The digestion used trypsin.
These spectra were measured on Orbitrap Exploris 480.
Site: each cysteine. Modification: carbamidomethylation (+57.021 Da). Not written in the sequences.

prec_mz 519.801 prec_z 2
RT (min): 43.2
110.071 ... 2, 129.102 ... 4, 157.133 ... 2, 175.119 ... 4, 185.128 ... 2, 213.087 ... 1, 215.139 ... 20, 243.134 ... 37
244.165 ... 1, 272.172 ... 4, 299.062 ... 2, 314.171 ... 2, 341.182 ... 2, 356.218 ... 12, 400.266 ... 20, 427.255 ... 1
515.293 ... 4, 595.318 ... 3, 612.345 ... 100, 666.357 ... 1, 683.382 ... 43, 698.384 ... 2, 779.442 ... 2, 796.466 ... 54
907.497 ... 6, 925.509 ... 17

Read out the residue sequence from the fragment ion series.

The neutral mass is 1037.587 Da for the 2+ precursor at m/z 519.801.

y-ion ladder, read starting at the C-terminus, from H2O plus a proton (19.018):
y1 175.119: +156.101 = R
y2 272.172: +97.053 = P
y3 400.266: +128.094 = K
y4 515.293: +115.027 = D
y5 612.345: +97.052 = P
y6 683.382: +71.037 = A
y7 796.466: +113.084 = L/I
y8 925.509: +129.043 = E
Delta (MH+ - last y): 113.09 = L/I

b series read N-terminus first; origin at a proton (1.007):
b2 243.134: +242.127 = a gap (could be E + L/I, or K + N, in either order)
b3 356.218: +113.084 = L/I
b4 427.255: +71.037 = A

Result: LELAPDKPR, 1037.587 Da (calculated). Telling L from I takes more than these masses.

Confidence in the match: secure, 99%
Peak identities: internal LA-CO (157.133); y1 (175.119); internal LA (185.128); internal PD (213.087); a2 (215.139); b2 (243.134); y2 (272.172); internal ELA (314.171); internal PDK (341.182); b3 (356.218); y3 (400.266); b4 (427.255); y4 (515.293); y5-NH3 (595.318); y5 (612.345); y6-NH3 (666.357); y6 (683.382); y7-NH3 (779.442); y7 (796.466); y8-H2O (907.497); y8 (925.509)